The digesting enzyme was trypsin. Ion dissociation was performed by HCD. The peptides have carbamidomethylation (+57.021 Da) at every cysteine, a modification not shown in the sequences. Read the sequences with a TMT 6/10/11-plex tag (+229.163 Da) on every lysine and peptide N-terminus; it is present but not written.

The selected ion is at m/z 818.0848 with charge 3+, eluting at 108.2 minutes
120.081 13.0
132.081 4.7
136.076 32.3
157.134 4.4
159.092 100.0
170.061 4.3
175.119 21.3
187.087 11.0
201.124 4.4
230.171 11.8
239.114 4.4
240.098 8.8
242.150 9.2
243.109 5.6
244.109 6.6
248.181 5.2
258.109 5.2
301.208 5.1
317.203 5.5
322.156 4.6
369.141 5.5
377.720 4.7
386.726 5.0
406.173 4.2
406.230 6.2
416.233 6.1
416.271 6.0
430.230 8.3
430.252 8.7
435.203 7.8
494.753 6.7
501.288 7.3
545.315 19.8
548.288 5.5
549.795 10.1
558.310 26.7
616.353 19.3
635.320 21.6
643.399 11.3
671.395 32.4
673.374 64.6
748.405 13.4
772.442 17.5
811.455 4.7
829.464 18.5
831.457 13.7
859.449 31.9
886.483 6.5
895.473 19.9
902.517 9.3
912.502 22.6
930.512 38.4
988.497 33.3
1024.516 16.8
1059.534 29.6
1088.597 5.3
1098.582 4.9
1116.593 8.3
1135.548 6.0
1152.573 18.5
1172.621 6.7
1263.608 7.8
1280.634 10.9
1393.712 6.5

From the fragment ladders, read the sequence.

Precursor neutral mass is 2451.233 Da (m/z 818.0848, charge state 3+).

With water plus a proton (19.018) as the starting point, the y ladder from the C-terminus reads:
y1 175.119: +156.101 = R
y3 435.203: +260.084 = possibly E + M
y4 548.288: +113.085 = L/I
y5 635.320: +87.032 = S
y6 748.405: +113.085 = L/I
y7 895.473: +147.068 = F
y8 1024.516: +129.043 = E
y9 1152.573: +128.057 = Q
y10 1280.634: +128.061 = Q
y11 1393.712: +113.078 = L/I
From the last y ion to the whole peptide (MH+): 1058.53 = residues not identified by this step

b fragments, read from the N-terminus, starting with one proton (1.007):
b1 317.203: +316.196 = S with the terminal +229.16
b2 416.271: +99.068 = V
b3 545.315: +129.044 = E
b4 616.353: +71.038 = A
b5 673.374: +57.021 = G
b6 859.449: +186.075 = W
b7 988.497: +129.048 = E
b8 1059.534: +71.037 = A
b9 1172.621: +113.087 = L/I

Sequence with mass gaps: SVEAGWEALQQEFLSL<260.084>R. Read L as L or I.

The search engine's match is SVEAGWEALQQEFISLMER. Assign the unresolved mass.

Gap 260.084 -> ME (260.083)
The whole peptide comes to 2451.231 Da, against 2451.233 measured.

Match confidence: 99%
What each peak is:
- Imm-F, 120.081
- Imm-W, 159.092
- y1, 175.119
- internal-IS, 201.124
- cleaved tag, 230.171
- internal-QE-H2O, 240.098
- internal-LQ, 242.150
- internal-GW, 244.109
- internal-QE, 258.109
- b1, 317.203
- b2, 416.271
- y3, 435.203
- b3, 545.315
- y4, 548.288
- b4, 616.353
- y5, 635.320
- b5, 673.374
- y6, 748.405
- a6, 831.457
- b6, 859.449
- y7, 895.473
- b7, 988.497
- y8, 1024.516
- b8, 1059.534
- y9-NH3, 1135.548
- y9, 1152.573
- b9, 1172.621
- y10-NH3, 1263.608
- y10, 1280.634
- y11, 1393.712